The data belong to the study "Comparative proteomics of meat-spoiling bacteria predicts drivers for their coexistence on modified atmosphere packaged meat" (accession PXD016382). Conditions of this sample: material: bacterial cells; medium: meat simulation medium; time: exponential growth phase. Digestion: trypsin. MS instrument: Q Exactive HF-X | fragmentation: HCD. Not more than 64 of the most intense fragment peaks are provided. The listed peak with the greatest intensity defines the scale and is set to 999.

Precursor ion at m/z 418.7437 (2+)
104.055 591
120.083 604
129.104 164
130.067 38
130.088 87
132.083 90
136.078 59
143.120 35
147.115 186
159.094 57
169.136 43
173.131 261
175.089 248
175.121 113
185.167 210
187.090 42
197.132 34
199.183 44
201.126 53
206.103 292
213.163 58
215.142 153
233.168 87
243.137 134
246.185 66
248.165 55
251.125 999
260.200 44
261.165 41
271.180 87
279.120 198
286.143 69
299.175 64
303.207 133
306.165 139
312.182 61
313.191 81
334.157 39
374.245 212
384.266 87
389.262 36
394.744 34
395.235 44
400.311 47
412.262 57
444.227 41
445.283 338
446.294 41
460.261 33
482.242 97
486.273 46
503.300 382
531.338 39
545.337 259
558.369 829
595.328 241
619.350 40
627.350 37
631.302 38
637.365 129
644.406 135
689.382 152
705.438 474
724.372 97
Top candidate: MFLAAGVK (confident)
Matched intensity: 53%
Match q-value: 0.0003
Protein's organism: Carnobacterium maltaromaticum
Peak annotations: M immonium at 104.06 | F immonium at 120.08 | y1-H2O at 129.10 | y1-NH3 at 130.09 | y1 at 147.12 | internal FL-CO at 233.17 | y2 at 246.19 | a2 at 251.13 | internal FL at 261.17 | b2 at 279.12 | internal AAGV at 299.18 | y3 at 303.21 | internal LAAG at 313.19 | y4 at 374.25 | y5 at 445.28 | y6 at 558.37 | y7 at 705.44